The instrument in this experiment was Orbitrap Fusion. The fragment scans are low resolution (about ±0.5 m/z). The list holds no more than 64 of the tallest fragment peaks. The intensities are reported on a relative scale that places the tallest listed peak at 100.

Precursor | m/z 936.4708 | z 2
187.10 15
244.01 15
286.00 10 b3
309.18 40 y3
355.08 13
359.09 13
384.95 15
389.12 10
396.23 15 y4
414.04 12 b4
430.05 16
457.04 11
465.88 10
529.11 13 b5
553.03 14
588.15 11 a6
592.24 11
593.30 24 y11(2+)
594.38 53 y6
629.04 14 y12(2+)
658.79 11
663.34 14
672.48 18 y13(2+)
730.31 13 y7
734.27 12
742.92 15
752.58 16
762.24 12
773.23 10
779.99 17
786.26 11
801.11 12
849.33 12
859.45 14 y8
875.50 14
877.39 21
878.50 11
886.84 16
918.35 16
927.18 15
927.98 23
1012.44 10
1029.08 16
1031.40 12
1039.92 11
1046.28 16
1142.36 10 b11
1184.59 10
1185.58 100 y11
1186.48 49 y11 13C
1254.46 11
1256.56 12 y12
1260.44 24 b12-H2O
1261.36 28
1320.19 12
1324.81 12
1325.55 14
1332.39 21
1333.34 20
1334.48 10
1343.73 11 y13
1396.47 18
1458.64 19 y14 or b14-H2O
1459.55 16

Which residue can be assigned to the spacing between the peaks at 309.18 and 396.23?
They sit 87.05 apart, and that matches serine (S) (residue mass 87.03).

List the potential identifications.
VGEQDSAPTQEK(+8)PTSPGK(+8) (99%)